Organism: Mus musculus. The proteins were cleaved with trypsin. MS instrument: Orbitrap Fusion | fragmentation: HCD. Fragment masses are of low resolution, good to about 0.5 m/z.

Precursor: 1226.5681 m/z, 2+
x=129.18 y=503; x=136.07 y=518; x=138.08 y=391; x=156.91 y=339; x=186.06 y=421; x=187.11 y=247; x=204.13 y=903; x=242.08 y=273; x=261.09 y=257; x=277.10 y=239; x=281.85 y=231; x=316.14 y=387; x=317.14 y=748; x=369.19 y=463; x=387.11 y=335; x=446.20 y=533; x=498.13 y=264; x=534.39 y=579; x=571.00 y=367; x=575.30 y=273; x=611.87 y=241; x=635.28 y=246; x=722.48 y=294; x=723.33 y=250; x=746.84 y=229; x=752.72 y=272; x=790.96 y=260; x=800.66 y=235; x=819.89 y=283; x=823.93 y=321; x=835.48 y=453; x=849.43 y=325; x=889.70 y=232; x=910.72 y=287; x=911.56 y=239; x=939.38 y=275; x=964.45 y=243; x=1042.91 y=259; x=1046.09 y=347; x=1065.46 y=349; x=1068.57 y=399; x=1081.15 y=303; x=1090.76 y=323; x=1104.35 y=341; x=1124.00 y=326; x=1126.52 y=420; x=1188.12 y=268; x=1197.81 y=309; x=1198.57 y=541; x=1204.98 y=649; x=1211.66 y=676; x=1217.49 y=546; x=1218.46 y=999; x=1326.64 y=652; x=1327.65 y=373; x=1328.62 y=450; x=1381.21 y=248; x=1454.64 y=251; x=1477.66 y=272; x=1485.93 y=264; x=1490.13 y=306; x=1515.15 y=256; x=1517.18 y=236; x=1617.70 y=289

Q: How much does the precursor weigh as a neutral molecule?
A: In daltons, 2451.122, from (m/z − 1.00728) × 2.

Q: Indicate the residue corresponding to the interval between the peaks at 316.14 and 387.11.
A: The peaks are 70.97 apart, matching alanine (A) with residue mass 71.04.

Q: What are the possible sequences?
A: [+42.0106]-ATTATCTRFTDDYQLFEELGK, 99%

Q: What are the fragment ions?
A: 204.13 = y2, 317.14 = y3, 1211.66 = b11, 1326.64 = b12, 1217.49 = precursor-H2O^2+, 446.20 = y4, 136.07 = imm. Y, 129.18 = y1-H2O, 369.19 = b4-H2O, 835.48 = y7, 186.06 = y2-H2O, 1126.52 = y9, 316.14 = b3, 1327.65 = b12 isotope, 387.11 = b4, 722.48 = y6, 1617.70 = b14, 939.38 = b16^2+, 575.30 = y5